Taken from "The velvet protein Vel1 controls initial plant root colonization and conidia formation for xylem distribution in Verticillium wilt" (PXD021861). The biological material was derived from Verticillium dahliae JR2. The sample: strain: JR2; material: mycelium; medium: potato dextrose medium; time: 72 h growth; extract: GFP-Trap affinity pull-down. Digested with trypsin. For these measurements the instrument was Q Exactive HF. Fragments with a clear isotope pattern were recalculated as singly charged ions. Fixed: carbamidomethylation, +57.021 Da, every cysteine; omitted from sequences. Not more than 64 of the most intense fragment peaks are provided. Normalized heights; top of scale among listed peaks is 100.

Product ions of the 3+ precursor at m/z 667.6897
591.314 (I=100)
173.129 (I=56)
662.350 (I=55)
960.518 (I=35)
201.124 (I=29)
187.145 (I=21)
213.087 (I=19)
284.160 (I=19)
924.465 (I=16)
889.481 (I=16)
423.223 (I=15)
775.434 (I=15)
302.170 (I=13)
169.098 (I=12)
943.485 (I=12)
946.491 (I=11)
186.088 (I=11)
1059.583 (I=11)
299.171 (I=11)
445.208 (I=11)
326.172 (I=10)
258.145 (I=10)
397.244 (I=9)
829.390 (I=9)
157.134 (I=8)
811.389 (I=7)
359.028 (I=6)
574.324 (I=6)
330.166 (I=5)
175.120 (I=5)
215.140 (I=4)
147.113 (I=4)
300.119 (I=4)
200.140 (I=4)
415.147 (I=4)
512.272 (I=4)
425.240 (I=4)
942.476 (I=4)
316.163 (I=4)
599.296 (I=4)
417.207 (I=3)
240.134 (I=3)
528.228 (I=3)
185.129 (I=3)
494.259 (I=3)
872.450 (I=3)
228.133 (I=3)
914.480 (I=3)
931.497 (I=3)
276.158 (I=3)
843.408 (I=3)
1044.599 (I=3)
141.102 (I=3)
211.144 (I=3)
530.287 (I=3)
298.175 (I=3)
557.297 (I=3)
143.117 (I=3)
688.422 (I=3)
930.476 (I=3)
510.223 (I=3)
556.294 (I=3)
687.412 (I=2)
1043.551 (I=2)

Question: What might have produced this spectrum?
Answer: SLTIDSPDIVANLAPAFEK
Confidence: almost certain
Could also be: none in contention

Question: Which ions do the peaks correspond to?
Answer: 141.10 int(AP-CO), 147.11 y1, 157.13 int(LA-CO), 169.10 int(AP), 173.13 a2, 185.13 int(LA), 186.09 int(AN), 187.15 int(LT-CO), 200.14 int(NL-CO), 201.12 b2, 213.09 int(PD), 215.14 int(LT), 228.13 int(NL), 240.13 int(APA), 258.15 y2-H2O, 276.16 y2, 284.16 b3-H2O, 299.17 int(ANL), 300.12 int(DSP), 302.17 b3, 316.16 int(PAF), 326.17 int(PDI), 330.17 int(TID), 397.24 b4-H2O, 415.15 int(DSPD), 423.22 y3, 425.24 int(PDIV), 445.21 int(PAFE), 494.26 y4, 512.27 b5-H2O, 530.29 b5, 591.31 y5, 599.30 b6-H2O, 662.35 y6, 775.43 y7, 811.39 b8-H2O, 829.39 b8, 872.45 y8-NH3, 889.48 y8, 914.48 a9, 924.47 b9-H2O, 942.48 b9, 943.49 y9-NH3, 960.52 y9, 1059.58 y10

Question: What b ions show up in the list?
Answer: b2, b3, b5, b8 and b9.

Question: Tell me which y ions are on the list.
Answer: y1, y2, y3, y4, y5, y6, y7, y8, y9 and y10.

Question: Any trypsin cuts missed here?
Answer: None present.

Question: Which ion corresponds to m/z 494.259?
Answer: The ion y4 accounts for m/z 494.259: the last 4 residues (AFEK), charge 1+.